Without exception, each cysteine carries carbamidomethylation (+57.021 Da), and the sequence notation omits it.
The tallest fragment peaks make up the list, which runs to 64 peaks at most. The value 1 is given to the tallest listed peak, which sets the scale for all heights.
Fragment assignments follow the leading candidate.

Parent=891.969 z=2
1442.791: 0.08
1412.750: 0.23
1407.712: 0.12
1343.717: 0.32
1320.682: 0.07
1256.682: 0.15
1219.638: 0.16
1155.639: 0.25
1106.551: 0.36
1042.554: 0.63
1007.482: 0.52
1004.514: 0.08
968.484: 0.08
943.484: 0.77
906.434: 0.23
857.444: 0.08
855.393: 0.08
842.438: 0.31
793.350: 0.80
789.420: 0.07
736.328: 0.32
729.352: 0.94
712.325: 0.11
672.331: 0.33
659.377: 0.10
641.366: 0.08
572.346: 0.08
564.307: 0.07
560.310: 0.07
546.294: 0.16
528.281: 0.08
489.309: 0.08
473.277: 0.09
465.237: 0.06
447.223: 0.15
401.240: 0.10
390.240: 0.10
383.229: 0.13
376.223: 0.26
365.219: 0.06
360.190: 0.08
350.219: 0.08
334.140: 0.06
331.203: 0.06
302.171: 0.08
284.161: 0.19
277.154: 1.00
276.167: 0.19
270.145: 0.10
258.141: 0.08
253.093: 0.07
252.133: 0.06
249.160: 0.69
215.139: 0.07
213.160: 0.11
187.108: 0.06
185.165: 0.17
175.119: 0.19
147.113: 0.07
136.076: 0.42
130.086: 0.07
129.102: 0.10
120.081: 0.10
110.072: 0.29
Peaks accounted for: 175.119: y1 +R | 276.167: y2 +T | 736.328: y6 | 793.350: y7 +G | 906.434: y8 +I | 1007.482: y9 +T | 1106.551: y10 +V | 1219.638: y11 +L | 1320.682: y12 +T | 1407.712: y13 +S | 277.154: b2 +YL | 376.223: b3 +V | 564.307: b5 +ST | 672.331: y6-CH4SO | 729.352: y7-CH4SO | 842.438: y8-CH4SO | 943.484: y9-CH4SO | 1042.554: y10-CH4SO | 1155.639: y11-CH4SO | 1256.682: y12-CH4SO | 1343.717: y13-CH4SO | 1442.791: y14-CH4SO | 546.294: b5-H2O | 659.377: b6-H2O | 249.160: a2 | 185.165: int LV-CO | 187.108: int VS | 213.160: int LV | 215.139: int TL | 284.161: int STL-H2O | 302.171: int STL | 401.240: int LVST | 136.076: imm(Y)
Best hit: YLVSTLVTIGPSM[Oxidation]ETR, 99%
Mods: oxidation on M13; Molecular formula: C78H131N19O26S; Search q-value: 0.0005; Residues the ladder does not order: Y1-L2, P11-E14

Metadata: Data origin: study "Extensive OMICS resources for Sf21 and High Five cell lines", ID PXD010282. Organisms in this study: Spodoptera frugiperda and Trichoplusia ni. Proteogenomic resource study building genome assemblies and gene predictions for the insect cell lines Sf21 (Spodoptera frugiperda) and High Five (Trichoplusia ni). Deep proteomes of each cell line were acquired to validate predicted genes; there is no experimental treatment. Experimental condition: strain: Sf21; material: cells; extract: tryptic peptides, high pH reversed-phase prefractionated; method: MaxQuant Andromeda peak list, HCD FTMS. Protein cleavage by trypsin. The software merged each recognised isotope cluster into one peak at charge 1.